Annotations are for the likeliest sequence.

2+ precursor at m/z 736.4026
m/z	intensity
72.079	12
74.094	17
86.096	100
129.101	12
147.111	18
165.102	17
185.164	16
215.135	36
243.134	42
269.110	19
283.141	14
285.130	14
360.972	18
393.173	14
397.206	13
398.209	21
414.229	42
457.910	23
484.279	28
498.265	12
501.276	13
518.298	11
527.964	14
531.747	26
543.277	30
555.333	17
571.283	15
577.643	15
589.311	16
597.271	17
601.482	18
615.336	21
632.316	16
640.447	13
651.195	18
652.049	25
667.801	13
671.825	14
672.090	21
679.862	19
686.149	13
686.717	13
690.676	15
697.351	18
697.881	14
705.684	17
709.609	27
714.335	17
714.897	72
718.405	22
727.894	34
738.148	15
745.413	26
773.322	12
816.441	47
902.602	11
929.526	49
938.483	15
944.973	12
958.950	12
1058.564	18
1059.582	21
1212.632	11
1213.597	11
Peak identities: y1 +K at 147.111, y6 at 745.413, y7 +A at 816.441, y8 +I at 929.526, y9 +E at 1058.564, y10++ +K(carb) at 615.336, y11++ +E at 679.862, b2 +IE at 243.134, b3 +K(carb) at 414.229, b4 +E at 543.277, b10 at 1212.632, y1-H2O at 129.101, b3-NH3 at 397.206, b8-NH3 at 938.483, parent-NH3++ at 727.894, imm(V) at 72.079, imm(L/I) at 86.096
Interpretation: IEK(carb)EIAEVQELK, probability 90%
PTMs: carbamylation on K3
Molecular formula: C64H110N16O23
Calculated monoisotopic mass: 1470.7930 Da
Error: -1.6 ppm
Explained intensity: 37%
Bonds covered: 8 of 11
Protein: ATP synthase subunit d, mitochondrial (L484_014126, W9SNX9)
Location: 124-135
Neutral mass: 1470.791 Da
Residues the ladder does not order: E7-E10

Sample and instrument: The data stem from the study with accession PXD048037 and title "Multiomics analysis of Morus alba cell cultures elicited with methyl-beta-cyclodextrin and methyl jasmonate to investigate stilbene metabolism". Organism of origin: Morus alba. The sample: material: suspension culture cells; extract: total protein, phenol extraction, tryptic digest. The digestion used trypsin. Spectra from 6550 iFunnel Q-TOF LC/MS, fragmentation method CID.